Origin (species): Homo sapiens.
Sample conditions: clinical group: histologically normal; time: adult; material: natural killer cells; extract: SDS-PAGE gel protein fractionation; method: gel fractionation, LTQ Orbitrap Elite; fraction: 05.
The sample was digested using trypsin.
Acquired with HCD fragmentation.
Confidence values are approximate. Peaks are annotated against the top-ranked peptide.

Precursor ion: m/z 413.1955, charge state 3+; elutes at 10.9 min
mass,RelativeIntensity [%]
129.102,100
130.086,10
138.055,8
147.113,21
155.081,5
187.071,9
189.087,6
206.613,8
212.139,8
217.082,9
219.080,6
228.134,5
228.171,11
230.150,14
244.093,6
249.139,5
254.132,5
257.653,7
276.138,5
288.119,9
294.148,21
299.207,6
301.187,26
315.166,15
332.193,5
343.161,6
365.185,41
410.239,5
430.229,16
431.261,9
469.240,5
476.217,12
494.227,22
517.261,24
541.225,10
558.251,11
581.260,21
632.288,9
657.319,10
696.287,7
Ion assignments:
129.102,y(1)-H2O
130.086,y(1)-NH3
147.113,y(1)
228.171,b(2)
230.150,y(2)-CH4SO
276.138,y(2)-H2O
288.119,internal SEA
294.148,y(2)
299.207,b(3)
301.187,y(3)-CH4SO
315.166,internal KAD
365.185,y(3)
430.229,y(4)-CH4SO
476.217,y(4)-H2O
494.227,y(4)
517.261,y(5)-CH4SO
581.260,y(5)
632.288,y(6)-CH4SO
657.319,b(6)
696.287,y(6)
Possible identities:
1. VKADQDSEAM(ox)K (confidence 99%)
Mods: oxidation on M10
Molecular formula: C49H84N14O21S
Monoisotopic mass: 1236.5656 Da
Source protein: Talin-1 (TLN1, Q9Y490)
Organism: Homo sapiens
Observed mass: 1236.565 Da